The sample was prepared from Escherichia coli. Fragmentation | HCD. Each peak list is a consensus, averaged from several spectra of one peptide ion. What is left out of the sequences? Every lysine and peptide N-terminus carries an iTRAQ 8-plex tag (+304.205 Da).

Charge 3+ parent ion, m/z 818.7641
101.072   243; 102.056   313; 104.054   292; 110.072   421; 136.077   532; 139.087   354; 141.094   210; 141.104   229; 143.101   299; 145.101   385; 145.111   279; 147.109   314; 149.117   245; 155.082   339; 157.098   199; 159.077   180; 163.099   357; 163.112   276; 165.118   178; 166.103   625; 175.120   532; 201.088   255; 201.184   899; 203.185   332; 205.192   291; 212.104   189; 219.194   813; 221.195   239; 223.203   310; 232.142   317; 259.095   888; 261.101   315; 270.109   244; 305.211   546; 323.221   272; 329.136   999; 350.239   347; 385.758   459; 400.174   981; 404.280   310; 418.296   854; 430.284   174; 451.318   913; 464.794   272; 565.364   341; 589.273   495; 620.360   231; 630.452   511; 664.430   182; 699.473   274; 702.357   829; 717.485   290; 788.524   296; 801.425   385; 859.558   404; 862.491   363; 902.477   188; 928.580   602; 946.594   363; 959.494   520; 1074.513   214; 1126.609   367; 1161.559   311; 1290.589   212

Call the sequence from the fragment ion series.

In neutral form, the 3+ precursor at m/z 818.7641 has a mass of 2453.270 Da.

y-ion ladder, read starting at the C-terminus, from H2O plus a proton (19.018):
y1 175.120: +156.102 = R
y2 232.142: +57.022 = G
y? 589.273: +357.131 = an unassigned stretch
y? 702.357: +113.084 = L/I
y? 801.425: +99.068 = V
y? 902.477: +101.052 = T
y? 959.494: +57.017 = G
y? 1074.513: +115.019 = D
y? 1161.559: +87.046 = S
y? 1290.589: +129.030 = E
The last y ion falls 1163.69 short of MH+, which corresponds to an unassigned stretch

b ions read from the N-terminal end; the starting point is a proton (1.007):
b1 418.296: +417.289 = L/I with the terminal +304.21
b3 630.452: +212.156 = a mass that would fit L/I + V
b4 717.485: +87.033 = S
b5 788.524: +71.039 = A
b6 859.558: +71.034 = A
b7 946.594: +87.036 = S

The complement of y 1290.589 lies 218.10 from b 946.594: a mass that would fit A + F

These singly charged ions give only part of the sequence: L<212.156>SAAS<218.10>ESDGTVL<357.131>GR. I and L are not distinguished.

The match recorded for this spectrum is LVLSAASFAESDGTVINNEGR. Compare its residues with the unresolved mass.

- VL: calculated 212.152, observed 212.156
- FA: calculated 218.106, observed 218.10
- NNE: calculated 357.128, observed 357.131
Calculated mass 2453.270 Da; observed 2453.270 Da.

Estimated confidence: 0.99
Annotation: 102.056 imm E, 175.120 y1, 232.142 y2, 305.211 whole tag, 418.296 b1, 589.273 y5, 630.452 b3, 699.473 b4-H2O, 702.357 y6, 717.485 b4, 788.524 b5, 801.425 y7, 859.558 b6, 902.477 y8, 928.580 b7-H2O, 946.594 b7, 959.494 y9, 1074.513 y10, 1161.559 y11, 1290.589 y12